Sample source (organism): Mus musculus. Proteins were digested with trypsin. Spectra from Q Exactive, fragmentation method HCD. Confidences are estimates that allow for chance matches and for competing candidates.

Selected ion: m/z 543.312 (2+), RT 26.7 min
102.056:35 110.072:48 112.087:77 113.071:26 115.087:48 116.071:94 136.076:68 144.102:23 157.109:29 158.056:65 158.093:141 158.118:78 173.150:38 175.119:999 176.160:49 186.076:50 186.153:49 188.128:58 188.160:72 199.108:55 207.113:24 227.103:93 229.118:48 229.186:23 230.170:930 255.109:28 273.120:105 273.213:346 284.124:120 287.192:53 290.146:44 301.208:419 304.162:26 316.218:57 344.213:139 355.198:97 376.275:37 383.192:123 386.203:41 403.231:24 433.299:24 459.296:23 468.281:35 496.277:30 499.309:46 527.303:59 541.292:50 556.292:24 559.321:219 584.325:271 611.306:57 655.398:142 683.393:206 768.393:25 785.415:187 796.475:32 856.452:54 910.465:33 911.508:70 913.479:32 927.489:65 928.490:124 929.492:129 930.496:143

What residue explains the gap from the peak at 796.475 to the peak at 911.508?
Delta = 115.033; match: aspartate (D) (residue mass 115.027).

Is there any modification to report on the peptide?
Yes, as follows: a TMT 6/10/11-plex tag on the N-terminus.

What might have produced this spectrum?
[+229.1629]-APEGVIDR (prob. 99%)

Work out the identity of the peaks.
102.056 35 imm. E
110.072 48 unknown
112.087 77 imm. R-NH3
113.071 26 unknown
115.087 48 unknown
116.071 94 unknown
136.076 68 unknown
144.102 23 unknown
157.109 29 y1-H2O
158.056 65 unknown
158.093 141 y1-NH3
158.118 78 unknown
173.150 38 unknown
175.119 999 y1
176.160 49 unknown
186.076 50 unknown
186.153 49 unknown
188.128 58 unknown
188.160 72 unknown
199.108 55 internal PE-CO
207.113 24 unknown
227.103 93 internal PE
229.118 48 internal ID
229.186 23 unknown
230.170 930 tag ion
255.109 28 unknown
273.120 105 y2-NH3
273.213 346 a1
284.124 120 internal PEG
287.192 53 unknown
290.146 44 y2
301.208 419 b1
304.162 26 unknown
316.218 57 unknown
344.213 139 unknown
355.198 97 unknown
376.275 37 unknown
383.192 123 internal PEGV
386.203 41 y3-NH3
403.231 24 y3
433.299 24 unknown
459.296 23 unknown
468.281 35 unknown
496.277 30 internal PEGVI
499.309 46 a3
527.303 59 b3
541.292 50 unknown
556.292 24 unknown
559.321 219 y5
584.325 271 b4
611.306 57 internal PEGVID
655.398 142 a5
683.393 206 b5
768.393 25 y7-NH3
785.415 187 y7
796.475 32 b6
856.452 54 unknown
910.465 33 unknown
911.508 70 b7
913.479 32 unknown
927.489 65 unknown
928.490 124 unknown
929.492 129 unknown
930.496 143 unknown